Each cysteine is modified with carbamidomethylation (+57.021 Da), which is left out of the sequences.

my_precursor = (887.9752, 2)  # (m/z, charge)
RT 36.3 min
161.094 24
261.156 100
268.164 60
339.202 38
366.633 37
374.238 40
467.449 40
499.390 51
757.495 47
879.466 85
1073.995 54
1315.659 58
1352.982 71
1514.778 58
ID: GPLAVNTRPSSSFSINK, probable
Chemical formula: C77H127N23O25
Calculated monoisotopic mass: 1773.9373 Da
Share of listed intensity explained: 50%
Bonds covered: 4 of 16
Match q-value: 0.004
Observed mass: 1773.936 Da
Annotated peaks: 261.156 = y(2), 268.164 = b(3), 339.202 = b(4), 374.238 = y(3), 879.466 = p-17^2+, 1514.778 = b(15)

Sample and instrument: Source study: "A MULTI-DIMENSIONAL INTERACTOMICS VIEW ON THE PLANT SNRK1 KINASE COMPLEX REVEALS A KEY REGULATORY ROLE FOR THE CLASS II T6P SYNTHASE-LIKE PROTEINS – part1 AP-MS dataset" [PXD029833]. Organism(s): Arabidopsis thaliana. Enzymatic digestion was performed using trypsin.